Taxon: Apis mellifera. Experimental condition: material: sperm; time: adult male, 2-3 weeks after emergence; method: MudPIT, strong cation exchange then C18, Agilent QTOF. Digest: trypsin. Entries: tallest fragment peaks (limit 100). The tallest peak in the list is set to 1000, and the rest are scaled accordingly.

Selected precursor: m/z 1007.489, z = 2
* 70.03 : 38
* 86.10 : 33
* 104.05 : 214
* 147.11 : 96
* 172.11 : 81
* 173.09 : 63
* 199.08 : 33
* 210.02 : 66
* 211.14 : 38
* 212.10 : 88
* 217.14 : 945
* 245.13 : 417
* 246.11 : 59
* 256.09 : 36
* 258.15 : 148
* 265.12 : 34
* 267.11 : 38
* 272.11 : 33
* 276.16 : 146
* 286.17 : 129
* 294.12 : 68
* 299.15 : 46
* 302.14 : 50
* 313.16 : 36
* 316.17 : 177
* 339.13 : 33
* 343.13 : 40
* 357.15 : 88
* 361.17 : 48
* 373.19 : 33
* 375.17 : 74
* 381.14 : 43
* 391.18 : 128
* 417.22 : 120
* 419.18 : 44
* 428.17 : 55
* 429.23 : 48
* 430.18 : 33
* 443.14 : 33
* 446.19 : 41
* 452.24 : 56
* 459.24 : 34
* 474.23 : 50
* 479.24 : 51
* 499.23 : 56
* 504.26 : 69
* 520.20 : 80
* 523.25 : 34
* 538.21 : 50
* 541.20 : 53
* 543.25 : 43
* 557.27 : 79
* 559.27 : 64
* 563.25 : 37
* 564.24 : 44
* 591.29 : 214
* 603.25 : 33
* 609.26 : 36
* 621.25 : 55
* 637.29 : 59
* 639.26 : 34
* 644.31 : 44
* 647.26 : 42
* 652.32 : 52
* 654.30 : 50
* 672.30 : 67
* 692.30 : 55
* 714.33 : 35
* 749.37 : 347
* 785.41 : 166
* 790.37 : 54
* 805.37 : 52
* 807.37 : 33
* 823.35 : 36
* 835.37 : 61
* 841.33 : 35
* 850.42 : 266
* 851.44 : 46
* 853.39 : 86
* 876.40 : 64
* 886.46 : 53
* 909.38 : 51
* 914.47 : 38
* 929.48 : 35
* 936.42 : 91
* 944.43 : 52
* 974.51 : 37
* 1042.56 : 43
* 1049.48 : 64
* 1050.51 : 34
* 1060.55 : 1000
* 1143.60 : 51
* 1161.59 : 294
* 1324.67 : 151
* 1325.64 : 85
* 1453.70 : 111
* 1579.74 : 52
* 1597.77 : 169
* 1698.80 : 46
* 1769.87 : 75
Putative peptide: MIATGSEYTPLTGTSIDEK
Assignment confidence: 99%
Modifications: none
Elemental formula: C86H140N20O33S
Matched intensity: 65%
Bonds covered: 15 of 18
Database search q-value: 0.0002
Protein match: Dihydrolipoyl dehydrogenase (LOC102655391, A0A7M7MTH1)
Position in protein: 178-196
Observed mass: 2012.963 Da
Cleavage: one end was not made by the enzyme
Residues the ladder does not order: M1-I2, P10-L11, G13-T14
Assignments:
| m/z | ion |
|---|---|
| 147.11 | y1 |
| 276.16 | y2 |
| 391.18 | y3 |
| 504.26 | y4 |
| 591.29 | y5 |
| 749.37 | y7 |
| 850.42 | y8 |
| 1060.55 | y10 |
| 1161.59 | y11 |
| 1324.67 | y12 |
| 1453.70 | y13 |
| 1597.77 | y15 |
| 1698.80 | y16 |
| 1769.87 | y17 |
| 245.13 | b2 |
| 316.17 | b3 |
| 417.22 | b4 |
| 474.23 | b5 |
| 853.39 | b8 |
| 258.15 | y2-H2O |
| 1042.56 | y10-H2O |
| 1143.60 | y11-H2O |
| 654.30 | y12-NH3++ |
| 1579.74 | y15-H2O |
| 790.37 | y15-H2O++ |
| 876.40 | y17-H2O++ |
| 543.25 | b6-H2O |
| 672.30 | b7-H2O |
| 835.37 | b8-H2O |
| 936.42 | b9-H2O |
| 217.14 | a2 |
| 173.09 | int(AT) |
| 211.14 | int(PL) |
| 246.11 | int(TGS) |
| 265.12 | int(YT) |
| 86.10 | immonium L/I |
| 104.05 | immonium M |